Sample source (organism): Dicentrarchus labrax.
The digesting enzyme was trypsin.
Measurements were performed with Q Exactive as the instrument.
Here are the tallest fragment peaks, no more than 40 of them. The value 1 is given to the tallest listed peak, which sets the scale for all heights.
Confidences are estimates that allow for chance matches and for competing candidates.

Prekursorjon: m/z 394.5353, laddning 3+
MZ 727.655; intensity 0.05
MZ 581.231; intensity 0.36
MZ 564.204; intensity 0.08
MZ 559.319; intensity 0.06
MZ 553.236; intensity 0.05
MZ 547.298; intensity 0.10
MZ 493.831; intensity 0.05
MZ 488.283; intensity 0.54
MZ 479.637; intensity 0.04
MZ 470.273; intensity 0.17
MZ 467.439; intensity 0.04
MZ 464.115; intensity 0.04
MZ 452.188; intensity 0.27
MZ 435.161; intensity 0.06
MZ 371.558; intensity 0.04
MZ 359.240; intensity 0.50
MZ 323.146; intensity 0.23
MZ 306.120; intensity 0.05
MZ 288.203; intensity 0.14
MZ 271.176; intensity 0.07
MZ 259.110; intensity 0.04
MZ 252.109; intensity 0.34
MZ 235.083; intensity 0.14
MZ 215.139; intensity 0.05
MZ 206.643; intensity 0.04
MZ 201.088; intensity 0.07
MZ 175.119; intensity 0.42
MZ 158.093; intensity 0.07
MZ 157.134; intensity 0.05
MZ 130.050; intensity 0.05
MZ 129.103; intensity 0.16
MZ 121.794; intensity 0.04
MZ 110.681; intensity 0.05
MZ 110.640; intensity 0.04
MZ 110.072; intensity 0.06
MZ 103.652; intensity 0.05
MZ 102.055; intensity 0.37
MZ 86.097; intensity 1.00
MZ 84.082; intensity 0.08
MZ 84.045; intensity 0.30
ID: NHAEELEALR
Match confidence: 0.99
Other candidates: none
Mods: none; Molecular formula: C49H80N16O18; Monoisotopic mass: 1180.5836 Da; Matched intensity: 83%; Cleavages seen: 8 of 9; Organism: Dicentrarchus labrax; Neutral mass: 1180.584 Da; Residues the ladder does not order: N1-H2
Assigned peaks: immonium E-18 = 84.05, immonium L/I = 86.10, immonium E = 102.06, immonium H = 110.07, y1-17 = 158.09, y1 = 175.12, internal AE = 201.09, b2-17 = 235.08, b2 = 252.11, y2-17 = 271.18, y2 = 288.20, b3-17 = 306.12, b3 = 323.15, y3 = 359.24, b4-17 = 435.16, b4 = 452.19, y4-18 = 470.27, y4 = 488.28, a5 = 553.24, b5-17 = 564.20, b5 = 581.23